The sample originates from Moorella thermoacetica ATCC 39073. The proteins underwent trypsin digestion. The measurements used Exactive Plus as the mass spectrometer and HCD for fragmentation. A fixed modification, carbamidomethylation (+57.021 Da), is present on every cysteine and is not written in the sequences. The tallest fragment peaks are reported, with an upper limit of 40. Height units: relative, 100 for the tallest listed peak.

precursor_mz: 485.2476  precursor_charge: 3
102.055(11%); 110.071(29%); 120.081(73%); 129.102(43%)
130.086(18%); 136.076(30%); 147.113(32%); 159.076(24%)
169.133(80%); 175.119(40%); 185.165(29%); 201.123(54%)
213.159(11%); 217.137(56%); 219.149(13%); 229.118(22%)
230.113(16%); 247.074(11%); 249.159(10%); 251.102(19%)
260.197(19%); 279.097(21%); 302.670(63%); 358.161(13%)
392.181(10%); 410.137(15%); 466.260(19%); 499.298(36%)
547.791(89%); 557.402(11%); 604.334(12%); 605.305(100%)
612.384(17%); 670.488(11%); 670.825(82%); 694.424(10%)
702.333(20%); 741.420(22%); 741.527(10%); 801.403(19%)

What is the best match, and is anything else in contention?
{"IMDYLVDICRR": "99%"}

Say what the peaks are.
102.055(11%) unassigned; 110.071(29%) unassigned; 120.081(73%) unassigned; 129.102(43%) unassigned
130.086(18%) unassigned; 136.076(30%) imm(Y); 147.113(32%) unassigned; 159.076(24%) unassigned
169.133(80%) unassigned; 175.119(40%) y1; 185.165(29%) int. LV-CO; 201.123(54%) int. DI-CO
213.159(11%) int. LV; 217.137(56%) a2; 219.149(13%) unassigned; 229.118(22%) int. DI
230.113(16%) unassigned; 247.074(11%) int. MD; 249.159(10%) unassigned; 251.102(19%) int. DY-CO
260.197(19%) unassigned; 279.097(21%) int. DY; 302.670(63%) y4++; 358.161(13%) unassigned
392.181(10%) int. DYL; 410.137(15%) int. MDY; 466.260(19%) y7++; 499.298(36%) unassigned
547.791(89%) y8++; 557.402(11%) unassigned; 604.334(12%) y4; 605.305(100%) y9++
612.384(17%) unassigned; 670.488(11%) unassigned; 670.825(82%) y10++; 694.424(10%) unassigned
702.333(20%) y5-NH3; 741.420(22%) unassigned; 741.527(10%) unassigned; 801.403(19%) y6-NH3

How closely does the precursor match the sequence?
The calculated value is m/z 485.2479, and the resulting error is -0.5 ppm.

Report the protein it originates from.
Chaperone protein DnaK (dnaK, Q2RKX4), residues 207 to 217.